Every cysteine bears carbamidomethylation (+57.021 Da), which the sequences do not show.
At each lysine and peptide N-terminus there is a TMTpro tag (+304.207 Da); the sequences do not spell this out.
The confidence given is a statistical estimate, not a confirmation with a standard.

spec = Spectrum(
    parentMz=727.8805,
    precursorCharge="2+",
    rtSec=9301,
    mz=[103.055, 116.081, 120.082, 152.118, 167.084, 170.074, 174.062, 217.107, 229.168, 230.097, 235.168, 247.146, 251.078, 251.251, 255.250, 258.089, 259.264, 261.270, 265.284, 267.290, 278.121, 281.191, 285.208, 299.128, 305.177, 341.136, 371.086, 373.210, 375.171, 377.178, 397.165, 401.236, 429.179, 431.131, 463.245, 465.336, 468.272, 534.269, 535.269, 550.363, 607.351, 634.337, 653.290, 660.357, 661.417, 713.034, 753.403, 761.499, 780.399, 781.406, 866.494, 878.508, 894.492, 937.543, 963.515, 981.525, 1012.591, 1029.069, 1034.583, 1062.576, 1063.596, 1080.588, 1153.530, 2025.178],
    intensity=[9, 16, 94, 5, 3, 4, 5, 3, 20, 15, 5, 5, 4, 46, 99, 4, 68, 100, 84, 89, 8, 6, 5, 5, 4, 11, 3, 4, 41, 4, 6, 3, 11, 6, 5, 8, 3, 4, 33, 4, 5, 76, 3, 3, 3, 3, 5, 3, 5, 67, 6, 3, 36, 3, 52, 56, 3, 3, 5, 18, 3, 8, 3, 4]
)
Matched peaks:
y(2) 278.121
y(3) 375.171
b(2) 535.269
b(3) 634.337
b(4) 781.406
b(5) 894.492
b(6) 981.525
b(7) 1080.588
b(6)-H2O 963.515
b(7)-H2O 1062.576
a(5) 866.494
immonium F 120.082
Proposed peptide: DDVFLSVPCV
Assignment confidence: very strong
Modified residues: only the fixed ones | Formula: C59[13C]7H104N12[15N]2O20S | Theoretical neutral mass: 1453.7448 Da | Precursor mass error: +1.2 ppm | Precursor neutral mass: 1453.746 Da | Peptide ends: one end was not made by the enzyme | Order not fixed by the main ion series: D1-D2, C9-V10

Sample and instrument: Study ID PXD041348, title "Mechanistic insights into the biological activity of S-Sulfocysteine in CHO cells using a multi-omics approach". The material is from Cricetulus griseus. The sample: run type: fraction series; strain: CHO-K1 GS; material: cells; extract: tryptic peptides, high pH reversed-phase fraction; fraction: fraction 2. Protein digestion was performed with trypsin. MS used: timsTOF Pro.